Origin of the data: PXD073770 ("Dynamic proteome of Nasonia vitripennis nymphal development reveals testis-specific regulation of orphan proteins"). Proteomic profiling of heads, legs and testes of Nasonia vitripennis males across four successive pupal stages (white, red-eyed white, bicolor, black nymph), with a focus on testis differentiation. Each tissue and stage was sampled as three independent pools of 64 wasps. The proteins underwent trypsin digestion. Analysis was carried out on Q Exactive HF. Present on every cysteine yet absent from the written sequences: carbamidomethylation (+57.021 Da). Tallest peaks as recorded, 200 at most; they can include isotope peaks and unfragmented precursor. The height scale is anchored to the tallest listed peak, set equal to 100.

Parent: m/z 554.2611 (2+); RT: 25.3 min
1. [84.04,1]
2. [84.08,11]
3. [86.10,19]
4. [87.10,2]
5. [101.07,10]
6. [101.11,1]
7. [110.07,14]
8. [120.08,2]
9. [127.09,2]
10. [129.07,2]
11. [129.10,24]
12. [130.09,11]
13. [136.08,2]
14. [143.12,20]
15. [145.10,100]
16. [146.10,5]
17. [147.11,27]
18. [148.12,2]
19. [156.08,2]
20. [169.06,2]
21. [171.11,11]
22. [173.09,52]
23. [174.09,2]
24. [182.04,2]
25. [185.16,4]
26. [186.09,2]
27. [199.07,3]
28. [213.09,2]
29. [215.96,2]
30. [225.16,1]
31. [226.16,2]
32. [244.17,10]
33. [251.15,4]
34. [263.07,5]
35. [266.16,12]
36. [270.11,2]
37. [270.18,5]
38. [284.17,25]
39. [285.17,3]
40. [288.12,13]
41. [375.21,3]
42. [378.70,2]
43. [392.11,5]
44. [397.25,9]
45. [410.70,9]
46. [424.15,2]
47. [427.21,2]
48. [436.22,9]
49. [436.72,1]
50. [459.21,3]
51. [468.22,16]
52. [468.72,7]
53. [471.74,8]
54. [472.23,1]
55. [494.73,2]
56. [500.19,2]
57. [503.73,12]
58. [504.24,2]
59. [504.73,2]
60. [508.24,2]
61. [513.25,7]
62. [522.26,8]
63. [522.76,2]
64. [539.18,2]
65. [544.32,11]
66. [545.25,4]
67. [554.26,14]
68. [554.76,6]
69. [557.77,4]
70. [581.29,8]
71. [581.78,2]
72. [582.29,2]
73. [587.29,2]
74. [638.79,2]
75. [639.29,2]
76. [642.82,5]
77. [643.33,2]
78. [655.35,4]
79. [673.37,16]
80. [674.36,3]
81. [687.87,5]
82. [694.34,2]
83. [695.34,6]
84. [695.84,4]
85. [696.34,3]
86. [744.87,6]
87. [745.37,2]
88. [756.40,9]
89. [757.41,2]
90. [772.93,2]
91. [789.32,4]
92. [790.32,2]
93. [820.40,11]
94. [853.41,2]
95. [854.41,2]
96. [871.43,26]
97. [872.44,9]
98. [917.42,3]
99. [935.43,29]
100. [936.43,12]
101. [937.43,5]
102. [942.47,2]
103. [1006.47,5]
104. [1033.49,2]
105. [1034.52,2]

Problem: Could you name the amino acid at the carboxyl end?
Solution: That is lysine (K).

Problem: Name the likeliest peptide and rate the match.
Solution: TADM[Oxidation]EFLHK
Posterior probability: 0.99

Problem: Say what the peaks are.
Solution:
| m/z | ion |
|---|---|
| 147.11 | y1 |
| 284.17 | y2 |
| 397.25 | y3 |
| 544.32 | y4 |
| 673.37 | y5 |
| 820.40 | y6 |
| 410.70 | y6^2+ |
| 935.43 | y7 |
| 468.22 | y7^2+ |
| 1006.47 | y8 |
| 503.73 | y8^2+ |
| 173.09 | b2 |
| 288.12 | b3 |
| 129.10 | y1-H2O |
| 130.09 | y1-NH3 |
| 266.16 | y2-H2O |
| 655.35 | y5-H2O |
| 756.40 | y6-CH4SO |
| 378.70 | y6-CH4SO^2+ |
| 871.43 | y7-CH4SO |
| 917.42 | y7-H2O |
| 436.22 | y7-CH4SO^2+ |
| 942.47 | y8-CH4SO |
| 471.74 | y8-CH4SO^2+ |
| 494.73 | y8-H2O^2+ |
| 270.11 | b3-H2O |
| 145.10 | a2 |
| 522.26 | precursor-CH4SO^2+ |
| 545.25 | precursor-H2O^2+ |
| 554.26 | precursor^2+ |
| 251.15 | LH internal |
| 263.07 | DM[Oxidation] internal |
| 392.11 | DM[Oxidation]E internal |
| 539.18 | DM[Oxidation]EF internal |
| 84.04 | immonium E-H2O |
| 84.08 | immonium K-NH3 |
| 86.10 | immonium L/I |
| 101.11 | immonium K |
| 110.07 | immonium H |
| 120.08 | immonium F |
| 87.10 | immonium L/I isotope |
| 146.10 | a2 isotope |
| 148.12 | y1 isotope |
| 174.09 | b2 isotope |
| 285.17 | y2 isotope |
| 436.72 | y7-CH4SO^2+ isotope |
| 468.72 | y7^2+ isotope |
| 504.24 | y8^2+ isotope |
| 522.76 | precursor-CH4SO^2+ isotope |
| 554.76 | precursor^2+ isotope |
| 757.41 | y6-CH4SO isotope |
| 872.44 | y7-CH4SO isotope |
| 936.43 | y7 isotope |
| 937.43 | y7 2nd isotope |

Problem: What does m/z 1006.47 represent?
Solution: m/z 1006.47 represents y8, namely the last 8 residues (ADMEFLHK), charge 1+.

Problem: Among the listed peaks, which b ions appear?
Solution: b2 and b3.

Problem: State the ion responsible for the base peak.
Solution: You are looking at a2 at m/z 145.10, which corresponds to the first 2 residues (TA), charge 1+, minus CO.

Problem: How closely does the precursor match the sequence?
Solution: m/z calculated: 554.2606. Resulting error: +0.9 ppm.